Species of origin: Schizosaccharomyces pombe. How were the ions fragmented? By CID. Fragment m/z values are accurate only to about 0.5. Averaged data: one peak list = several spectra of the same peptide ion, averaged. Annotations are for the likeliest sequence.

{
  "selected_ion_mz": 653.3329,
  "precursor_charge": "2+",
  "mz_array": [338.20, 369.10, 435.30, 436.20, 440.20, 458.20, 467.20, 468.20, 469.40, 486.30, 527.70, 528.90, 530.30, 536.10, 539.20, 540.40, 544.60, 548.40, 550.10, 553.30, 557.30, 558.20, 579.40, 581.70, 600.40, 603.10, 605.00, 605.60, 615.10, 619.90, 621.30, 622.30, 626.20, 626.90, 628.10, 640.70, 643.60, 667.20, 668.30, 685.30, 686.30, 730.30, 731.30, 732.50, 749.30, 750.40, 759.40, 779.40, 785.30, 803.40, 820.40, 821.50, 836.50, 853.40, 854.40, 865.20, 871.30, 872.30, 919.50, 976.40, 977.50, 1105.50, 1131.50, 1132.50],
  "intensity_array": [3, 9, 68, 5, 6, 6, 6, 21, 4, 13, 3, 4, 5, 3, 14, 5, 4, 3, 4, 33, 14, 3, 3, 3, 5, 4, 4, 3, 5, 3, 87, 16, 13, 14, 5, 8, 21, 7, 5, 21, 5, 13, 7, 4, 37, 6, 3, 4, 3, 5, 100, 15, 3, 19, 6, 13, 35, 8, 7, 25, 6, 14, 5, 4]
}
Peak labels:
- y2, 338.20
- y3, 435.30
- y4, 621.30
- y5, 749.30
- y6, 820.40
- y7, 919.50
- y8, 976.40
- y9, 1105.50
- y9++, 553.30
- b5, 486.30
- b6, 557.30
- b7, 685.30
- b8, 871.30
- b10, 1131.50
- y6-NH3, 803.40
- b4-H2O, 369.10
- b5-H2O, 468.20
- b6-H2O, 539.20
- b8-H2O, 853.40
- a5, 458.20
- y3 iso1, 436.20
- b5-H2O iso1, 469.40
- b6 iso1, 558.20
- y4 iso1, 622.30
- b7 iso1, 686.30
- y5 iso1, 750.40
- y6 iso1, 821.50
- b8 iso1, 872.30
- y8 iso1, 977.50
- b10 iso1, 1132.50
Match: SIEGVAQWPYR [very strong, 99%]
Modified residues: none | Chemical formula: C60H88N16O17 | Calculated mass: 1304.6513 Da | Residues whose order the peaks leave open: S1-I2